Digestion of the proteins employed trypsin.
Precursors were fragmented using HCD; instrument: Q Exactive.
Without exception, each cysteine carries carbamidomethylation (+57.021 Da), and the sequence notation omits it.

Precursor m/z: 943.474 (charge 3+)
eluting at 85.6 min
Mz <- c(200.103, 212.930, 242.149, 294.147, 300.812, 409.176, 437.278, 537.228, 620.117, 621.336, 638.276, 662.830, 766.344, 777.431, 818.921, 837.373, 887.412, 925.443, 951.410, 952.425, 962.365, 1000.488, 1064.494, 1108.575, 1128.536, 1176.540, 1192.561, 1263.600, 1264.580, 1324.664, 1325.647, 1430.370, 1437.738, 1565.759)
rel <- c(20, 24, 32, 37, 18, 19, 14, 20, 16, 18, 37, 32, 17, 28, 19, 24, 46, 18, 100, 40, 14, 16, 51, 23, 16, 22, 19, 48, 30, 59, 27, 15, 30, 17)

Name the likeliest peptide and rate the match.
LQEHLRPYATDLQAQINAQTQDM[Oxidation]K (very strong)

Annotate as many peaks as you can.
294.147 (y2) | 409.176 (y3) | 537.228 (y4) | 638.276 (y5) | 766.344 (y6) | 837.373 (y7) | 951.410 (y8) | 1064.494 (y9) | 1192.561 (y10) | 1263.600 (y11) | 242.149 (b2) | 621.336 (b5) | 777.431 (b6) | 1108.575 (b9) | 1324.664 (b11) | 662.830 (b11^2+) | 1437.738 (b12) | 818.921 (b14^2+) | 887.412 (y16-H2O^2+) | 200.103 (int QA)